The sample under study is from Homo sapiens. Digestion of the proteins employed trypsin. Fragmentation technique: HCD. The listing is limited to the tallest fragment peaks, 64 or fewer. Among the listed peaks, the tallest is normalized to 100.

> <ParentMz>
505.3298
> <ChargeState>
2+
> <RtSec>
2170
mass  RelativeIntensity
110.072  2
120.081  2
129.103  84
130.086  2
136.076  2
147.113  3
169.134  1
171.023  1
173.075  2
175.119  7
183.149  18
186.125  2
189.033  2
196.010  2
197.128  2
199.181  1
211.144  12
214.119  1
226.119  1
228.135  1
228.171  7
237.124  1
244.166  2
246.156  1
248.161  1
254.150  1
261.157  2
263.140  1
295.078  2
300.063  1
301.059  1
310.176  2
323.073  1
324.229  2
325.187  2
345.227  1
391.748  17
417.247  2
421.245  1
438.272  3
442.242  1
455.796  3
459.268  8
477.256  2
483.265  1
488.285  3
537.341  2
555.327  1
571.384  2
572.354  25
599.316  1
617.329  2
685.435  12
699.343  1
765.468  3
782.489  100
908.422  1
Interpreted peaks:
782.489: y7
572.354: y5
391.748: y7(2+)
211.144: b2-NH3
685.435: y6
459.268: y4
228.171: b2
175.119: y1
455.796: y8(2+)
765.468: y7-NH3
438.272: PLLN internal
324.229: PLL internal
537.341: PLLNV internal
186.125: NV-CO internal
345.227: y3
246.156: y2
228.135: LN internal
442.242: y4-NH3
555.327: y5-NH3
214.119: NV internal
Putative peptide: VKPLLNVAR
Posterior probability: 99%
PTMs: none
Molecular formula: C46H84N14O11
Theoretical neutral mass: 1008.6444 Da
Precursor mass error: +0.6 ppm
Protein's organism: Homo sapiens
Measured neutral mass: 1008.645 Da
Stretches of unproven order: none